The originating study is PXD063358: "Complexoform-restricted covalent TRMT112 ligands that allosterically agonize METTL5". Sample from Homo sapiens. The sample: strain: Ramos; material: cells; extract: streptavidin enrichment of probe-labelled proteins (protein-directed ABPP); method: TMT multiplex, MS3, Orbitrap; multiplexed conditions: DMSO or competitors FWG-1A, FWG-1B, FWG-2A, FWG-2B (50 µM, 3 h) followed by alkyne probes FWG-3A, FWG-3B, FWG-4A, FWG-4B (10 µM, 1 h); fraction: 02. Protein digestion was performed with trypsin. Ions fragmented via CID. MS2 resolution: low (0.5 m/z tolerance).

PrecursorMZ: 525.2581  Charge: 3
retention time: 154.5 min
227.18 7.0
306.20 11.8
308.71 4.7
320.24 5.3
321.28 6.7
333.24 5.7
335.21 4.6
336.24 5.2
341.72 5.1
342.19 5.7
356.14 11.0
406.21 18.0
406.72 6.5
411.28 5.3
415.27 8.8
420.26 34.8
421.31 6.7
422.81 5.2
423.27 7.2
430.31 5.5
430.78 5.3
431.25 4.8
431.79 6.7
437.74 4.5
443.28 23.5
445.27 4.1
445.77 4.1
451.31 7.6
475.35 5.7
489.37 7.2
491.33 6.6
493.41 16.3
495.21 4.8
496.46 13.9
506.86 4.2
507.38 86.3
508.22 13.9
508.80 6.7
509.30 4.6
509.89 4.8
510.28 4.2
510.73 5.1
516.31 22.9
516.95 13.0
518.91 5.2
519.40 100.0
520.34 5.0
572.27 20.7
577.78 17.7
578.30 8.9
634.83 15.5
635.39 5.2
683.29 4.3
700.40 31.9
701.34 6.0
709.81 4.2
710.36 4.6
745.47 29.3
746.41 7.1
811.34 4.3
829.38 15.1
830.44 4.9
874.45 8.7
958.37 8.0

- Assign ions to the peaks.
  306.20 → y2
406.21 → y6-H2O++
415.27 → y6++
420.26 → b1
421.31 → b1 M+1
437.74 → b5++
443.28 → y3
491.33 → a2
572.27 → y4
577.78 → y9++
634.83 → b8++
700.40 → b9++ or y5
745.47 → b4
746.41 → b4 M+1
829.38 → y6
830.44 → y6 M+1
874.45 → b5
958.37 → y7

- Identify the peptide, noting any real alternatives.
  [TMTpro]-DVPEEQEHMR
Probability correct: 99%

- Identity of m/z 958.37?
  m/z 958.37, ion y7, the last 7 residues (EEQEHMR), charge 1+.

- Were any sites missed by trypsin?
  It has none.

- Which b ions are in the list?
  b1, b4, b5 and b8.

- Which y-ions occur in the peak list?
  y2, y3, y4, y6, y7 and y9.